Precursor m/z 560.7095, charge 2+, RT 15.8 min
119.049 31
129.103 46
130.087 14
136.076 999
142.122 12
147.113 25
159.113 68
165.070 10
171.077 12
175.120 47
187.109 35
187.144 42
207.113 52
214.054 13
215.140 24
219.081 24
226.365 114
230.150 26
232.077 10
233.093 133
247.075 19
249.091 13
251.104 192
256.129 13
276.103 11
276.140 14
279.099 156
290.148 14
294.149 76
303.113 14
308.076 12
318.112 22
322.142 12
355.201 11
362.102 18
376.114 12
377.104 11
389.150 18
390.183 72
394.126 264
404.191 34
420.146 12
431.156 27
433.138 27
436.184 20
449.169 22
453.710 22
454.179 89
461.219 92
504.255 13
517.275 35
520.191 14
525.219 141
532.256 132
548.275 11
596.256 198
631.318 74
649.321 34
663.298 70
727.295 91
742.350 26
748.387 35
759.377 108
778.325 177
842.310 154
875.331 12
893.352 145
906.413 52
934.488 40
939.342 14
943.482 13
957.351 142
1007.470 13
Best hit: YDDMAAC[+57.0215]M[+15.9949]K
Est. probability: 0.99
Alternatives: none
PTMs: carbamidomethylation on C7 and oxidation on M8
Monoisotopic mass: 1119.4035 Da
Error: +0.8 ppm
Explained intensity: 70%
Bond coverage: 8 of 8
From protein: 14-3-3 protein zeta/delta (YWHAZ, P63104)
Precursor neutral mass: 1119.404 Da
Peak labels:
mz,ion
136.076,imm Y
394.126,b3
596.256,y5
251.104,a2
778.325,y7-CH4SO
279.099,b2
893.352,y8-CH4SO
957.351,y8
525.219,y4
532.256,y5-CH4SO
461.219,y4-CH4SO
727.295,y6
454.179,y3
294.149,y2
390.183,y3-CH4SO
663.298,y6-CH4SO
129.103,y1-H2O
433.138,internal-DDMA
230.150,y2-CH4SO
147.113,y1
219.081,internal-DM-CO
318.112,internal-DMA
247.075,internal-DM
362.102,internal-DDM
389.150,internal-DMAA
130.087,y1-NH3
303.113,internal-AAC[+57.0215]
276.140,y2-H2O
939.342,y8-H2O
376.114,b3-H2O
308.076,internal-C[+57.0215]M[+15.9949]
232.077,internal-AC[+57.0215]
Likely interfering peptide: ITM[+15.9949]QNLNDR, 2+, precursor 560.77. Ions: y1 175.120, b2 215.140, y2 290.148, y3 404.191, y4 517.275, y5 631.318, y6 759.377, y7 906.413

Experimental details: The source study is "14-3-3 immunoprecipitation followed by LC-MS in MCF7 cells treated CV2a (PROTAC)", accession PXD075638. The sample comes from Homo sapiens. Cleavage enzyme: trypsin. Mass spectrometer Orbitrap Exploris 480, fragmentation HCD.